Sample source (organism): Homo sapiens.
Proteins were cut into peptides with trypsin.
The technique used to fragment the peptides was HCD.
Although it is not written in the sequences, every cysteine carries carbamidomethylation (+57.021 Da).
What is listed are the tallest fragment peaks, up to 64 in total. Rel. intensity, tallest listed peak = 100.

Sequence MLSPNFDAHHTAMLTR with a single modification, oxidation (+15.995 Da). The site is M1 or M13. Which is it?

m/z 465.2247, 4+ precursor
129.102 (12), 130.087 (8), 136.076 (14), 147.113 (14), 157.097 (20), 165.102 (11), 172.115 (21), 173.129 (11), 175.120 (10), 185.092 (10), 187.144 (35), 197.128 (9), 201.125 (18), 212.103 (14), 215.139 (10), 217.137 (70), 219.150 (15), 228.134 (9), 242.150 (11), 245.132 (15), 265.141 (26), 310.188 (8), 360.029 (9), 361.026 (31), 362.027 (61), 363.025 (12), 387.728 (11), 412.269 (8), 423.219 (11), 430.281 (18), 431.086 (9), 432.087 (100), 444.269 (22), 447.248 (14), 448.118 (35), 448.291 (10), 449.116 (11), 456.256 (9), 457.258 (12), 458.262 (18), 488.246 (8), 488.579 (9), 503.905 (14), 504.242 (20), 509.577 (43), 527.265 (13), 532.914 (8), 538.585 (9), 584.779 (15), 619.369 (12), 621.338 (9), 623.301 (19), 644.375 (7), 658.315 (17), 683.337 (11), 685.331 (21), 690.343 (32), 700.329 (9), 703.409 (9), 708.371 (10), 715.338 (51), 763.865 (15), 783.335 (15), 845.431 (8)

It sits on M13: MLSPNFDAHHTAM[+15.9949]LTR. Fits M13, not M1: y13 3+ at 509.577, y11 2+ at 658.315 and y12 2+ at 715.338.

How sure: 0.99
Peak assignments:
ion	m/z
y1	175.120
y6	708.371
y7	845.431
y7 2+	423.219
y9 2+	527.265
y10 2+	584.779
y11 2+	658.315
y12 2+	715.338
y13 2+	763.865
y13 3+	509.577
y14 3+	538.585
b2	245.132
y6-CH4SO	644.375
y12-CH4SO 2+	683.337
a2	217.137